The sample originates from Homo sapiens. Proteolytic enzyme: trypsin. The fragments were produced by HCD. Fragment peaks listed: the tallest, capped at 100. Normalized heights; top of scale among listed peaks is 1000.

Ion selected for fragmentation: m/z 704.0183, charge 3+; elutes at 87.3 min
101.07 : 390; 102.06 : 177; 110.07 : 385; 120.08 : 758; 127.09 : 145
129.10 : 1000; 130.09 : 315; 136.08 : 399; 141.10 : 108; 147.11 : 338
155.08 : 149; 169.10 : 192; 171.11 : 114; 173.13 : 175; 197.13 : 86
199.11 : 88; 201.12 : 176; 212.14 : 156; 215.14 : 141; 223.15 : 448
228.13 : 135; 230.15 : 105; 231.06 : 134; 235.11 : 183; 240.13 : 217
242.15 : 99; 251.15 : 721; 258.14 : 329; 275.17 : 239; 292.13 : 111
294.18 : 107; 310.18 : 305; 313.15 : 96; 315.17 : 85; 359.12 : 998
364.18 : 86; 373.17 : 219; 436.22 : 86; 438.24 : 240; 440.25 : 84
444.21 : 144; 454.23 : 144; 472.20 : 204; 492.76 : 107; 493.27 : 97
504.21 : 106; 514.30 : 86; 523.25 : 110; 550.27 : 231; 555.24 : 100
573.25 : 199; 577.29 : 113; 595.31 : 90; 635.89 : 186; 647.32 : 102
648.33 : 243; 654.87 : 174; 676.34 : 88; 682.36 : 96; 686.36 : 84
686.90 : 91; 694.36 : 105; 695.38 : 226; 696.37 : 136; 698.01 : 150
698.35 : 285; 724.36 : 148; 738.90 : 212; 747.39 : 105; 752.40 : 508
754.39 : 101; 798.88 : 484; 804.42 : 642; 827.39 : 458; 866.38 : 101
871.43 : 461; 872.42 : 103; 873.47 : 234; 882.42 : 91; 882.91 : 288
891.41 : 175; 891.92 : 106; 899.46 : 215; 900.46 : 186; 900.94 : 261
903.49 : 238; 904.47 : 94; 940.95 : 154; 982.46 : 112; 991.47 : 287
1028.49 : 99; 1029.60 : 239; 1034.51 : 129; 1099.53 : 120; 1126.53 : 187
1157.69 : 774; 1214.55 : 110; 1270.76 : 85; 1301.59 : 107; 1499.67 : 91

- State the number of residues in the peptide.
  18 residues in total.

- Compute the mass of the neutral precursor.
  The expression (m/z − 1.00728) × 3 evaluates to 2109.033 Da.

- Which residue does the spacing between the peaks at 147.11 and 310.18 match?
  A gap of 163.07 fits tyrosine (Y), residue mass 163.06.

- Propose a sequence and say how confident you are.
  KTVQGPPTSDDIFEREYK - very strong

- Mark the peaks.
  147.11 is y1 | 310.18 is y2 | 595.31 is y4 | 724.36 is y5 | 871.43 is y6 | 436.22 is y6²⁺ | 492.76 is y7²⁺ | 1099.53 is y8 | 550.27 is y8²⁺ | 1214.55 is y9 | 1301.59 is y10 | 1499.67 is y12 | 798.88 is y13²⁺ | 827.39 is y14²⁺ | 891.41 is y15²⁺ | 940.95 is y16²⁺ | 991.47 is y17²⁺ | 230.15 is b2 | 514.30 is b5 | 1126.53 is b11 | 900.94 is b16²⁺ | 982.46 is b17²⁺ | 129.10 is y1-H2O | 130.09 is y1-NH3 | 882.42 is y15-H2O²⁺ | 882.91 is y15-NH3²⁺ | 212.14 is b2-H2O | 440.25 is b4-NH3 | 891.92 is b16-H2O²⁺ | 698.01 is prec-H2O³⁺ | 698.35 is prec-NH3³⁺ | 101.07 is immonium Q | 102.06 is immonium E | 120.08 is immonium F | 136.08 is immonium Y

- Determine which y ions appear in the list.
  y1, y2, y4, y5, y6, y7, y8, y9, y10, y12, y13, y14, y15, y16 and y17.

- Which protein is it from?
  Ornithine aminotransferase, mitochondrial (OAT, P04181), residues 32 to 49.